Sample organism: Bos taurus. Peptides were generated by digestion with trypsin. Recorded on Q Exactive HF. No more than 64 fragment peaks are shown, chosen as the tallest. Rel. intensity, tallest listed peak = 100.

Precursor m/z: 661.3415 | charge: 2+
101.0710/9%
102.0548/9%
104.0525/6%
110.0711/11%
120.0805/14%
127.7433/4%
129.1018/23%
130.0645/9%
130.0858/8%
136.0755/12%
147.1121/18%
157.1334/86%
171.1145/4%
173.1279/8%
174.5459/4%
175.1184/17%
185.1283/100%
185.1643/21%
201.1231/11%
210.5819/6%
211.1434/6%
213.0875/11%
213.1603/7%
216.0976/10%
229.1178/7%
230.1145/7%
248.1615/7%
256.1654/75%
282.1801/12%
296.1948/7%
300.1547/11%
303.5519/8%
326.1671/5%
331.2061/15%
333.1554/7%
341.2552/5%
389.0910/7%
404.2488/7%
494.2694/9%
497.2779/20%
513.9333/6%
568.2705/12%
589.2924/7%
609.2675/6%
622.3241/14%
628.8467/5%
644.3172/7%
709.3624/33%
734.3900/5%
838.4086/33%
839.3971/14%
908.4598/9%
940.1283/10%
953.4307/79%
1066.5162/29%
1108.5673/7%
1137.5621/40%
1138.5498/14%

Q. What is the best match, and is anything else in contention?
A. ALALDESQYGVR
Confidence: 0.99

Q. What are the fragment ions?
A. 101.07 = imm Q | 102.05 = imm E | 136.08 = imm Y | 157.13 = a2 | 175.12 = y1 | 185.13 = b2 | 201.12 = int. LD-CO | 216.10 = int. SQ | 229.12 = int. LD | 256.17 = b3 | 300.15 = int. ALD | 331.21 = y3 | 494.27 = y4 | 622.32 = y5 | 709.36 = y6 | 838.41 = y7 | 953.43 = y8 | 1066.52 = y9 | 1137.56 = y10

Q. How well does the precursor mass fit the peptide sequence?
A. The calculated m/z equals 661.3410; accordingly, the error equals +0.8 ppm.

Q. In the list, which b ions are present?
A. b2 and b3.

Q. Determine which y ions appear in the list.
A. y1, y3, y4, y5, y6, y7, y8, y9 and y10.

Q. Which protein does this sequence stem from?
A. L-fucose dehydrogenase (HSD17B14, Q9MYP6), residues 167 to 178.